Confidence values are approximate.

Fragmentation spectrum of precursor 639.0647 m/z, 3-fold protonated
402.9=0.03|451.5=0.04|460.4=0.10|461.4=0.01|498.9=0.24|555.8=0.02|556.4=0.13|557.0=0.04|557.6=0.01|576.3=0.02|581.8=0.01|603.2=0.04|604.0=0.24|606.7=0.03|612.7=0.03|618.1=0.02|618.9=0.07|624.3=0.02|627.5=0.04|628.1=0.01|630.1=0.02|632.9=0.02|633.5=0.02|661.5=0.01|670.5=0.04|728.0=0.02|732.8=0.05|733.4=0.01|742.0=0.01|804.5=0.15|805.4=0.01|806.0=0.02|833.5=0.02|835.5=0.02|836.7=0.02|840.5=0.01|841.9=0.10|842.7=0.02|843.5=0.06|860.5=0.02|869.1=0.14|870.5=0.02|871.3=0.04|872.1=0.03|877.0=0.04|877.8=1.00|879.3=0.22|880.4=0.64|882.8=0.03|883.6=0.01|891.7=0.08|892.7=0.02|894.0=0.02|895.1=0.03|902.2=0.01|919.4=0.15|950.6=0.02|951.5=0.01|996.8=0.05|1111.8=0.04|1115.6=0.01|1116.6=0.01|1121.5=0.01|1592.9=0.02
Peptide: [TMTpro]-RDLDDLK[TMTpro]K[TMTpro], probability 0.99
PTMs: a TMTpro tag on the N-terminus, a TMTpro tag on K7 and a TMTpro tag on K8; Molecular formula: C66[13C]21H150N16[15N]6O24; Monoisotopic mass: 1914.1720 Da; Error: +0.1 ppm
Assignments:
m/z 451.5: y1
m/z 996.8: y3
m/z 498.9: y3(2+)
m/z 1111.8: y4
m/z 556.4: y4(2+)
m/z 670.5: y6(2+)
m/z 728.0: y7(2+)
m/z 576.3: b2
m/z 804.5: b4
m/z 402.9: b4(2+)
m/z 919.4: b5
m/z 460.4: b5(2+)
m/z 805.4: b4 isotope

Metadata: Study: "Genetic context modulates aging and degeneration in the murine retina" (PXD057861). Derived from Mus musculus. Half retinas extracted in methanol:acetonitrile:water, protein pellets resolubilized, reduced, alkylated, trypsin digested, C18 cleaned, TMTpro 16-plex labelled with pooled carrier; nanoLC 180 min on Orbitrap Eclipse with FAIMS, SPS MS3 real-time search, positive mode. The sample: material: retina; mixed conditions: nine mouse strains at 4, 12 and 18 months, both sexes, plus pooled carrier channel. Enzyme: trypsin. Instrument = Orbitrap Eclipse; fragmentation = CID. Fragments were measured at unit resolution, so match them within 0.5 m/z.